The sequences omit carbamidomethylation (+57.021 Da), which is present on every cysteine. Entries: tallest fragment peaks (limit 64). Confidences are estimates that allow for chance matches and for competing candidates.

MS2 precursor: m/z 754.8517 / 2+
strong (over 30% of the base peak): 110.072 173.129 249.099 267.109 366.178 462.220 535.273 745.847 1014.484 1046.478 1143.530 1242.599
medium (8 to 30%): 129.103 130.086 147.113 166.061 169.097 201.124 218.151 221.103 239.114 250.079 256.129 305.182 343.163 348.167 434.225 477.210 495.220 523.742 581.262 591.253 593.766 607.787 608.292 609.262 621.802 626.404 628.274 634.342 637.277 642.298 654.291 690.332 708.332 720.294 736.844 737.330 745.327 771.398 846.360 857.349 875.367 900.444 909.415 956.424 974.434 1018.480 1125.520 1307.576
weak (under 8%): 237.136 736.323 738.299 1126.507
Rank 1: EHVENEHVTESAK, secure
Modifications: none
Formula: C62H97N19O25
Precursor error: -1.0 ppm
Share of listed intensity explained: 72%
Bonds covered: 12 of 12
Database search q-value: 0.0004
Protein match: Cell wall assembly regulator SMI1 (SMI1, P32566)
Protein positions: 454-466
Organism: Saccharomyces cerevisiae
Residues the ladder does not order: none
Peak identities: H immonium = 110.072 | y1-H2O = 129.103 | y1-NH3 = 130.086 | y1 = 147.113 | y2-NH3 = 201.124 | y2 = 218.151 | int HV = 237.136 | a2 = 239.114 | b2-H2O = 249.099 | b2 = 267.109 | y3 = 305.182 | int VEN = 343.163 | b3-H2O = 348.167 | b3 = 366.178 | y4 = 434.225 | b4-H2O = 477.210 | b4 = 495.220 | y5 = 535.273 | b5-H2O = 591.253 | b10-H2O++ = 593.766 | b5 = 609.262 | y11++ = 621.802 | y6 = 634.342 | b11-H2O++ = 637.277 | y12++ = 690.332 | b6-H2O = 720.294 | b6 = 738.299 | precursor-H2O++ = 745.847 | y7 = 771.398 | b7-H2O = 857.349 | b7 = 875.367 | y8 = 900.444 | b8-H2O = 956.424 | b8 = 974.434 | y9 = 1014.484 | y10-H2O = 1125.520 | y10-NH3 = 1126.507 | y10 = 1143.530 | y11 = 1242.599

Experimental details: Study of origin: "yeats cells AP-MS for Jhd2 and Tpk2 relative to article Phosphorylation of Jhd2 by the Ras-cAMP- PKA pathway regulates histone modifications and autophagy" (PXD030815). The sample was sourced from Saccharomyces cerevisiae. Conditions of this sample: material: affinity-purified protein complexes from cell lysate; medium: YPD rich medium; time: grown to OD600 1.0; extract: anti-FLAG or IgG bead affinity purification, on-bead trypsin digest. Proteolysis was carried out with trypsin. Instrument = Q Exactive HF; fragmentation = HCD.